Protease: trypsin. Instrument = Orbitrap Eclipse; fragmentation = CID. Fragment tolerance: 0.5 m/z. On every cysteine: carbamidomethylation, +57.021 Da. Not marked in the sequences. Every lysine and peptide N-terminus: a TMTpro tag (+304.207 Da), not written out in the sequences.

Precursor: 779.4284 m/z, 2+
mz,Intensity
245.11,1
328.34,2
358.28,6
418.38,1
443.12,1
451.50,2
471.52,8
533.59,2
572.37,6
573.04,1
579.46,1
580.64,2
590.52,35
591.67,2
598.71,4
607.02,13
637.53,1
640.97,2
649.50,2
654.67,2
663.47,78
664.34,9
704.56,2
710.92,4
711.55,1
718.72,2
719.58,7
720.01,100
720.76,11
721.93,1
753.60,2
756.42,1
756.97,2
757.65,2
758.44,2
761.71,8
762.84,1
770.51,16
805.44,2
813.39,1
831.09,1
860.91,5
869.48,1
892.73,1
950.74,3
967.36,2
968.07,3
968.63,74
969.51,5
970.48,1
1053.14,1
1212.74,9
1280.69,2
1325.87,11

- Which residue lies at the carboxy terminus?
  Threonine, i.e. T.

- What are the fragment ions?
  - y6, 753.60
- y8 +NT, 968.63
- b5, 805.44
- b8 +YPF, 1212.74
- b9 +L, 1325.87
- y5 or b3, 590.52
- precursor-18(2+), 770.51
- y8+i, 969.51

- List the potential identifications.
  LGDNTYPFLLT [0.99]